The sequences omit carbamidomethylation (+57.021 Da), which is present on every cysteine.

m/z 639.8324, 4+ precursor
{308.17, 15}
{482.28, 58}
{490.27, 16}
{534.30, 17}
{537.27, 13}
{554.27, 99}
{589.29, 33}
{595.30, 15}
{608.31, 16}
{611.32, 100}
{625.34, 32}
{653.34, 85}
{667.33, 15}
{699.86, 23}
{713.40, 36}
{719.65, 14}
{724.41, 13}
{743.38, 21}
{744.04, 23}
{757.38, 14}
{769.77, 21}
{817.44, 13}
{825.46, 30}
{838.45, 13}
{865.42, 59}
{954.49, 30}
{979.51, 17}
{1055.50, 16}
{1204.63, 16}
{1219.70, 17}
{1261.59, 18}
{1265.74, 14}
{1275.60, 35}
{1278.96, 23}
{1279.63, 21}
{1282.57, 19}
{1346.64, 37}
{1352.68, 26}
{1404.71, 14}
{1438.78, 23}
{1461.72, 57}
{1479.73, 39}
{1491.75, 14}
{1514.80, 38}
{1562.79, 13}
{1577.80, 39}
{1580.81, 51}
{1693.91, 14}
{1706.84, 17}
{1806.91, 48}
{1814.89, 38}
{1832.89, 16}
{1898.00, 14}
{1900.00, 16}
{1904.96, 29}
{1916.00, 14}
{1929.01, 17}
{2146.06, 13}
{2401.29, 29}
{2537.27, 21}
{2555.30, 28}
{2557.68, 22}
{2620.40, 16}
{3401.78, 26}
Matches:
1. GLHVM(+15.99)VPDIVQM(+15.99)HIETLEAVHR - near certain
PTMs: oxidation on M5 and oxidation on M12
Formula: C111H182N32O33S2
Theoretical neutral mass: 2555.2988 Da
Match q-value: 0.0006
Source protein: Myotubularin-related protein 5 (Sbf1, Q6ZPE2)
Location: 850-871
Organism: Mus musculus
Order not fixed by the main ion series: G1-H3, V4-M5, I9-V10, Q11-M12, V20-R22
Peak annotations: y4 at 482.28, y5 at 611.32, y6 at 724.41, y7 at 825.46, y8 at 954.49, y9++ at 534.30, y10 at 1204.63, y12 at 1479.73, y15 at 1806.91, b3 at 308.17, b5 at 554.27, b6 at 653.34, b8 at 865.42, b16 at 1832.89, b19 at 2146.06, y11-H2O++ at 667.33, y12-H2O at 1461.72, y13-CH4SO at 1514.80, b5-CH4SO at 490.27, b16-H2O at 1814.89, a6 at 625.34

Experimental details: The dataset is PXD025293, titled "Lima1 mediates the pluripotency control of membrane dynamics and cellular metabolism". The sample under study is from Mus musculus. Sample details: treatment: proximity-dependent biotinylation of Lima1 interactors; extract: anti-biotin antibody enrichment of biotinylated peptides. Proteins were cut into peptides with trypsin. Instrument used: timsTOF Pro. Processing: isotope clusters collapsed and converted to charge 1; other peaks left as measured.